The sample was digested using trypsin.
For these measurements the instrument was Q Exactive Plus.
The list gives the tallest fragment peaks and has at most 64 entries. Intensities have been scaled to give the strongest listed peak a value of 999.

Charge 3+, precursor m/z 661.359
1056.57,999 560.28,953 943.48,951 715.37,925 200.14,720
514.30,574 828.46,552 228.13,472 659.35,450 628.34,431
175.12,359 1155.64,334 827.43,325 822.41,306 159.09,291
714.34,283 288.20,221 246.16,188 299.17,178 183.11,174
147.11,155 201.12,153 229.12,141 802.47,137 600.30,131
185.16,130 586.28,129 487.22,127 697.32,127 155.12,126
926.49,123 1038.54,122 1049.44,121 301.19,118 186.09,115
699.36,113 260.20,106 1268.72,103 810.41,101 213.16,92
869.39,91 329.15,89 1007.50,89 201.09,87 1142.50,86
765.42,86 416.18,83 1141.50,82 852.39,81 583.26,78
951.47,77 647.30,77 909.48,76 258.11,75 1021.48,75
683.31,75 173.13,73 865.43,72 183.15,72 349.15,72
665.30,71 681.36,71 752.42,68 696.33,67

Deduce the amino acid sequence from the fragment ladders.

At charge 3+, a precursor m/z of 661.359 gives a neutral mass of 1981.055 Da.

y-ion ladder, read starting at the C-terminus, from H2O plus a proton (19.018):
y1 175.12: +156.10 = R
y2 288.20: +113.08 = L/I
y4 514.30: +226.10 = a mass that would fit E + P
y5 628.34: +114.04 = N
y6 715.37: +87.03 = S
y7 828.46: +113.09 = L/I
y8 943.48: +115.02 = D
y9 1056.57: +113.09 = L/I
y10 1155.64: +99.07 = V
y11 1268.72: +113.08 = L/I
Subtracting the last y ion from MH+: 713.34 = residues not identified by this step

From the N-terminus, the b series, with one proton (1.007) as its origin:
b2 228.13: +227.12 = a mass that would fit A + R, or L/I + N, or Q + V
b3 299.17: +71.04 = A
b ion 586.28: +287.11 = a mass that would fit T + W
b ion 714.34: +128.06 = Q
b ion 827.43: +113.09 = L/I
b ion 926.49: +99.06 = V

Combined: <gap 227.12>A<gap 287.11>QLVLDLSN<gap 226.10>LR. These steps give only the mass of each gap. Leu and Ile weigh the same, so both are written L.

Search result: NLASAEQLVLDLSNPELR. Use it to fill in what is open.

Gap 227.12 -> NL (227.127)
Gap 287.11 -> SAE (287.112)
Gap 226.10 -> PE (226.095)
Whole peptide: calculated 1981.048 Da, measured 1981.055.

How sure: secure, 99%
Interpreted peaks: 175.12 -> y1; 288.20 -> y2; 514.30 -> y4; 628.34 -> y5; 715.37 -> y6; 828.46 -> y7; 943.48 -> y8; 1056.57 -> y9; 1155.64 -> y10; 1268.72 -> y11; 228.13 -> b2; 299.17 -> b3; 586.28 -> b6; 714.34 -> b7; 827.43 -> b8; 926.49 -> b9; 696.33 -> b7-H2O; 200.14 -> a2; 173.13 -> int(LS-CO); 183.11 -> int(LS-H2O); 185.16 -> int(LV-CO); 201.09 -> int(AE); 201.12 -> int(LS); 213.16 -> int(LV); 229.12 -> int(LD); 258.11 -> int(EQ); 329.15 -> int(AEQ); 416.18 -> int(SAEQ)